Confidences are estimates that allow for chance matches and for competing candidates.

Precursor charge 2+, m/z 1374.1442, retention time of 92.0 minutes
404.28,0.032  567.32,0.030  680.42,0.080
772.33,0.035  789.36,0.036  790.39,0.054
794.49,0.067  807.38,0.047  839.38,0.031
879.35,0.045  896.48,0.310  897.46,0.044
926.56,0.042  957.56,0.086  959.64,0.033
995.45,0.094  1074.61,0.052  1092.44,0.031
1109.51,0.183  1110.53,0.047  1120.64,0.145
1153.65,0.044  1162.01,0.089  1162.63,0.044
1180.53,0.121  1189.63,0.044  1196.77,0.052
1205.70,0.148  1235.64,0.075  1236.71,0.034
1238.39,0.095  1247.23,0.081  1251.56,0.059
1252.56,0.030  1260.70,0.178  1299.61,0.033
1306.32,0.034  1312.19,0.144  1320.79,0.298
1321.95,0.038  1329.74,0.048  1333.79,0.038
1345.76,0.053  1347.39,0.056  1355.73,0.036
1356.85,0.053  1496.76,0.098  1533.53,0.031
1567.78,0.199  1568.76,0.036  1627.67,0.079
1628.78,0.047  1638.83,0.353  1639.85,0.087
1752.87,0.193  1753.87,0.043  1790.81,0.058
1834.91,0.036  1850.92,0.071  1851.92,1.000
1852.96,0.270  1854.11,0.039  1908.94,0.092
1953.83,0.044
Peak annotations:
839.38  y7
896.48  y8
995.45  y9
1109.51  y10
1180.53  y11
1251.56  y12
1627.67  y15
1790.81  y16
1953.83  y17
404.28  b1
567.32  b2
680.42  b3
794.49  b4
957.56  b5
1120.64  b6
1235.64  b7
1496.76  b9
1567.78  b10
1638.83  b11
1752.87  b12
1851.92  b13
1908.94  b14
879.35  y8-NH3
1092.44  y10-NH3
1162.63  y11-H2O
1834.91  b13-NH3
897.46  y8 isotope
1110.53  y10 isotope
1236.71  b7 isotope
1252.56  y12 isotope
1568.76  b10 isotope
1628.78  y15 isotope
1639.85  b11 isotope
1753.87  b12 isotope
1852.96  b13 isotope
Proposed peptide: [+304.2071]-VYINYYDM[+15.9949]NAANVGWNNSTFA, probability 99%
Modified residues: a TMTpro tag on the N-terminus and oxidation on M8
Mass error: +2.9 ppm
Explained intensity: 68%
Cleavages seen: 13 of 20
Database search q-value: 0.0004
Source protein: Macrophage migration inhibitory factor (MIF, P14174)
Protein positions: 95-115
Order not fixed by the main ion series: M8-N9, W15-A21

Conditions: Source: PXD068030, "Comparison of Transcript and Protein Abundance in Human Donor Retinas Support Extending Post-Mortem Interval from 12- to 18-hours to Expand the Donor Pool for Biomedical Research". Sample from Homo sapiens. The sample: material: retina (macular punch inferior to fovea); mixed in multiplex: post-mortem interval 12 h and 18 h, 7 donors; fraction: high pH fraction 29% acetonitrile. Proteins were cut into peptides with trypsin. Acquisition details: instrument Orbitrap Eclipse, fragmentation CID. MS2 resolution: low (0.5 m/z tolerance).